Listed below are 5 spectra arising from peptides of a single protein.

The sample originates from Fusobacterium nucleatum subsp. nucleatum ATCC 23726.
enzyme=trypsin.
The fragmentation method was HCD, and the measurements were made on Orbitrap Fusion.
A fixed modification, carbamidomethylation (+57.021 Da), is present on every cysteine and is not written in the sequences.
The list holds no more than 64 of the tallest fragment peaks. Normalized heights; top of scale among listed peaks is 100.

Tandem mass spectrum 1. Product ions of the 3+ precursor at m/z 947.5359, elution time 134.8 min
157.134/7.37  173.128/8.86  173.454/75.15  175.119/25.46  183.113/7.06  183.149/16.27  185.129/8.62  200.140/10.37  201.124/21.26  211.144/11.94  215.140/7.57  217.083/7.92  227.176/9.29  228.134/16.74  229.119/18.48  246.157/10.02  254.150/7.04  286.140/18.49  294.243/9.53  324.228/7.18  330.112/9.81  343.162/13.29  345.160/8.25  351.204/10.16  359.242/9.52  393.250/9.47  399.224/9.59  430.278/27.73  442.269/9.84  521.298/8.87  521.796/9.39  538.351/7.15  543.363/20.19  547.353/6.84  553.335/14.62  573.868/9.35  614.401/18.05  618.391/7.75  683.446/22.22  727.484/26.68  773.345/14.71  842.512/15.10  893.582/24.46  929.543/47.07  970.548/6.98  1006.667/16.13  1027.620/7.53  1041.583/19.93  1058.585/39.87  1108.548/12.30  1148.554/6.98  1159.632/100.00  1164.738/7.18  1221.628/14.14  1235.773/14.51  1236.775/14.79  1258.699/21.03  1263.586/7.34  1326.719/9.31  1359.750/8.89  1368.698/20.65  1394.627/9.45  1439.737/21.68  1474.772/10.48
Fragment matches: y1+ +R (175.119), y2+ +A (246.157), y3+ +L (359.242), y4+ +A (430.278), y5+ +I (543.363), y6+ +A (614.401), y7+ +L (727.484), y8+ +D (842.512), y9+ +S (929.543), y10+ +E (1058.585), y11+ +T (1159.632), y12+ +V (1258.699), y13+ +T (1359.750), y14+ +D (1474.772), b6+ (683.446), b8+ +PI (893.582), b9+ +L (1006.667), b10++ +S (547.353), b11+ +A (1164.738), b12+ +A (1235.773), b12++ (618.391), b5-NH3+ (553.335), b10-H2O++ (538.351), b11-H2O++ (573.868), internal-LA-CO (157.134), internal-LS-CO (173.128), internal-LS-H2O (183.113), internal-LP-CO (183.149), internal-LA (185.129), internal-LN-CO (200.140), internal-LS (201.124), internal-LP (211.144), internal-IT (215.140), internal-DT (217.083), internal-IL (227.176), internal-LN (228.134), internal-DL (229.119), internal-LPI (324.228), internal-ITLN (442.269), b12+ isotope (1236.775)
Best candidate: KITLNLPILSAAMDTVTESDLAIALAR (99%)
Likely co-fragmented peptide: LGANHPIGPLALGDLIGLDVCLAIMDVLYHETGDSK [z=4] - y7+ (773.345), b10+ (970.548), b11+ (1041.583), y10+ (1148.554), y11+ (1263.586), b14+ (1326.719), y12+ (1394.627)

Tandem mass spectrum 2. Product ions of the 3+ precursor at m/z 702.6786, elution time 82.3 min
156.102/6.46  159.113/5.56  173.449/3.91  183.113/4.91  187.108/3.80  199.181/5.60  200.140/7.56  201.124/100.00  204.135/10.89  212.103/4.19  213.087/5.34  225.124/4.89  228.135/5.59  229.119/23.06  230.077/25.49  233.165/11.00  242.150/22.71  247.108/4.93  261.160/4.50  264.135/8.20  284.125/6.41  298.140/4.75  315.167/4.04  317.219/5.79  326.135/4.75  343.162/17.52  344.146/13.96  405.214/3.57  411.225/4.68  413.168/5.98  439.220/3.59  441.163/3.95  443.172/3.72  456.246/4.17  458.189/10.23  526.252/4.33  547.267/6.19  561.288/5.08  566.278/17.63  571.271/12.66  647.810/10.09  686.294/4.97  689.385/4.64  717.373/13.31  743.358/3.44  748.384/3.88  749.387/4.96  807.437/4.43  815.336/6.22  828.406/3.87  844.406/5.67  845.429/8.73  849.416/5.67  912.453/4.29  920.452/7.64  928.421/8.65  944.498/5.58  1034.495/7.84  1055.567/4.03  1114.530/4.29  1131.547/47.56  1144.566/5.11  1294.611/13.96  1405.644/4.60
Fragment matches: y2+ +GK (204.135), y3+ +L (317.219), y3++ (159.113), y5+ +DE (561.288), y6+ +K (689.385), y7+ +C (849.416), y8+ +A (920.452), y9+ +N (1034.495), y10+ +P (1131.547), y10++ (566.278), y11+ +Y (1294.611), y11++ (647.810), b2+ +DI (229.119), b3+ +D (344.146), b4+ +N (458.189), b5+ +I (571.271), y2-NH3+ (187.108), y10-NH3+ (1114.530), y12-NH3+ (1405.644), b3-H2O+ (326.135), b4-NH3+ (441.163), a2+ (201.124), internal-NI-CO (200.140), internal-PN (212.103), internal-NI (228.135), internal-DN (230.077), internal-IQ (242.150), internal-IDN (343.162), internal-IQY (405.214), internal-PNAC (443.172), internal-IDNI (456.246), internal-PNACKD (686.294)
Best candidate: DIDNIIQYPNACKDELGK (99%)

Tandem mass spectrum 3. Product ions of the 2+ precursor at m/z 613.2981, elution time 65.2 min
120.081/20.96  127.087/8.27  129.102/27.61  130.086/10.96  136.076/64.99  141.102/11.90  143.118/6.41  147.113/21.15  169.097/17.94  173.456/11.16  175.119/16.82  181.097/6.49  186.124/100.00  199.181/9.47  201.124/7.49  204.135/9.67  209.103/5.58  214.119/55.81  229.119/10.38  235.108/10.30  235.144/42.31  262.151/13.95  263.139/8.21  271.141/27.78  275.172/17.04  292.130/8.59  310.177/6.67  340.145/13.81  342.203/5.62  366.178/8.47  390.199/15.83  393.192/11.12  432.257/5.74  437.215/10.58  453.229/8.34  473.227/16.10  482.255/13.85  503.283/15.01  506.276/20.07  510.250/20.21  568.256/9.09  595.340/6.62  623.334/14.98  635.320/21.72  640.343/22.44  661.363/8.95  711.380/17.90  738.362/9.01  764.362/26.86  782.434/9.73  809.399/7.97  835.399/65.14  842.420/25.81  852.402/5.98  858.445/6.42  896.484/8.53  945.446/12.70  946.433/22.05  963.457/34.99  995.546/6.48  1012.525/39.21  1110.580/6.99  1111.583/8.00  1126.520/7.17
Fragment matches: y1+ +R (175.119), y2+ +S (262.151), y3+ +M (393.192), y4+ +L (506.276), y5+ +E (635.320), y6+ +E (764.362), y7+ +A (835.399), y8+ +Q (963.457), y9+ +Y (1126.520), b2+ +VY (263.139), y8-H2O+ (945.446), y8-H2O++ (473.227), b8-H2O+ (946.433), a2+ (235.144), immonium Y (136.076)
Best candidate: VYQAEELMSR (99%)

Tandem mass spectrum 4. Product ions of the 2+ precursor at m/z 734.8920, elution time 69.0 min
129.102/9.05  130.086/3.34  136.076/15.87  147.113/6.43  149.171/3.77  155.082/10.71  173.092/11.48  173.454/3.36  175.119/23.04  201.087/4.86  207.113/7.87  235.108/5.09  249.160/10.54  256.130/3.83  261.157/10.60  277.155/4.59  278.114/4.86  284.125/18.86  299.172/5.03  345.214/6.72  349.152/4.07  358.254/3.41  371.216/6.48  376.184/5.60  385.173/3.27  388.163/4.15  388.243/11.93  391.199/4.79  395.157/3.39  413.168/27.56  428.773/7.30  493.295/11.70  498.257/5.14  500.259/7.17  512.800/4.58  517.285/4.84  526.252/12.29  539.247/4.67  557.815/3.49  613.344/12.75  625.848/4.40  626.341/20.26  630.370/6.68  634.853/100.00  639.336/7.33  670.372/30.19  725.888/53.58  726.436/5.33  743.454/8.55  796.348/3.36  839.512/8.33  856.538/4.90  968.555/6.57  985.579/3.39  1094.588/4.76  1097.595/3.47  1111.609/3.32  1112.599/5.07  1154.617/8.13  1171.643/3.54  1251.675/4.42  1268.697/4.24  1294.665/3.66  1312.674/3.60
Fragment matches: y1+ +R (175.119), y3+ +GR (388.243), y4+ +E (517.285), y5+ +L (630.370), y6+ +I (743.454), y7+ +I (856.538), y7++ (428.773), y8+ +E (985.579), y8++ (493.295), y9++ +E (557.815), y10+ +G (1171.643), y11+ +P (1268.697), y11++ (634.853), y12++ +A (670.372), b2+ +EA (201.087), b12+ (1294.665), y3-NH3+ (371.216), y4-NH3+ (500.259), y5-NH3+ (613.344), y7-NH3+ (839.512), y8-NH3+ (968.555), y9-NH3+ (1097.595), y10-NH3+ (1154.617), y11-NH3+ (1251.675), y11-H2O++ (625.848), y11-NH3++ (626.341), a2+ (173.092), parent-H2O++ (725.888), internal-PG (155.082), internal-PGE (284.125), internal-PGEE (413.168), internal-PGEEI (526.252), internal-PGEEII (639.336)
Best candidate: EAPGEEIILEGRR (99%)

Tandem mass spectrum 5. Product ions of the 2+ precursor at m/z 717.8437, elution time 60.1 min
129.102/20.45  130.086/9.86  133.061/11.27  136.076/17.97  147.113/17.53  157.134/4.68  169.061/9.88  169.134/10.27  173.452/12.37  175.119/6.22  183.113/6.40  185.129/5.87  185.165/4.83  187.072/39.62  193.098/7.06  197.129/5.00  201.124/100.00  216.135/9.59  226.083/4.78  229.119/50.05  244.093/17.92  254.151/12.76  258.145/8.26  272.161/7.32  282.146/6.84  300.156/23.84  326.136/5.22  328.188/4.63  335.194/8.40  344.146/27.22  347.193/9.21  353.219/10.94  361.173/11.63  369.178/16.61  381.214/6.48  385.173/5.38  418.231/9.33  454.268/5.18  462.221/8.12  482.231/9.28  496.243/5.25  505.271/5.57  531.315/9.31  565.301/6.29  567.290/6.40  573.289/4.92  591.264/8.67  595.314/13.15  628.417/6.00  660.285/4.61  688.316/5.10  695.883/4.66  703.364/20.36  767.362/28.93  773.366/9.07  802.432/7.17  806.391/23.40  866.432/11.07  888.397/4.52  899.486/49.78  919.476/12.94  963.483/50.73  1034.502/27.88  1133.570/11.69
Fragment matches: y1+ +K (147.113), y3+ +TS (335.194), y4+ +M[+15.9949] (482.231), y5+ +I (595.314), y7+ +GD (767.362), y8+ +V (866.432), y9+ +P (963.483), b2+ +DL (229.119), b3+ +D (344.146), y1-H2O+ (129.102), y1-NH3+ (130.086), y2-H2O+ (216.135), y4-CH4SO+ (418.231), y5-CH4SO+ (531.315), y7-CH4SO+ (703.364), y8-CH4SO+ (802.432), y9-CH4SO+ (899.486), b3-H2O+ (326.136), a2+ (201.124), internal-PVG (254.151), internal-PVGD (369.178)
Best candidate: DLDQPVGDIM[+15.9949]TSK (99%)
Likely co-fragmented peptide: EGLVDLSKEDAEK [z=2] - b2+ (187.072), b3+ (300.156), y3+ (347.193), y4+ (462.221), y5+ (591.264), y7+ (806.391), y8+ (919.476), y9+ (1034.502), y10+ (1133.570)

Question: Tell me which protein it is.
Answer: Inosine-5'-monophosphate dehydrogenase (guaB, D5RBF8).

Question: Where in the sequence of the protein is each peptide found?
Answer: KITLNLPILSAAMDTVTESDLAIALAR (38-64), VYQAEELMSR (107-116), DLDQPVGDIMTSK (145-157), DIDNIIQYPNACKDELGK (200-217), EAPGEEIILEGRR (369-381).

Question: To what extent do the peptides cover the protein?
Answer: In residues: 81 of 487, or 17%.